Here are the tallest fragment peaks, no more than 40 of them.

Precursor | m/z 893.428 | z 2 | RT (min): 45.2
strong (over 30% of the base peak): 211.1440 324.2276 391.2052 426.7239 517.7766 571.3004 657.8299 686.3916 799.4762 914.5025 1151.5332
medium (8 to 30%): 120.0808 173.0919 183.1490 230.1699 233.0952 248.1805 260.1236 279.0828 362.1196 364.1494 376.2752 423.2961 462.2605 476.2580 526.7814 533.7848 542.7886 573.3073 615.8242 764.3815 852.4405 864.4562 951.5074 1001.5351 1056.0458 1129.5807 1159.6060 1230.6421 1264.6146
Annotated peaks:
- b(3), 573.3073
- b(4), 686.3916
- b(5), 799.4762
- b(6), 914.5025
- b(7), 1001.5351
- b(9), 1159.6060
- b(10), 1230.6421
- y(3)-H2O, 260.1236
- whole tag, 230.1699
Possible peptides: {"(tmt)-DLDLIDSTGAMM(ox)TAS": "60%", "(tmt)-DLDLIDSTGAM(ox)MTAS": "40%"}
These differ only in where the modification sits.

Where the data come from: Material from Oceanidesulfovibrio marinus was analysed. The sample: run type: fraction series; strain: CS1; material: cells. Proteins were cut into peptides with trypsin. The mass spectrometer used was Q Exactive Plus, with HCD as the fragmentation method.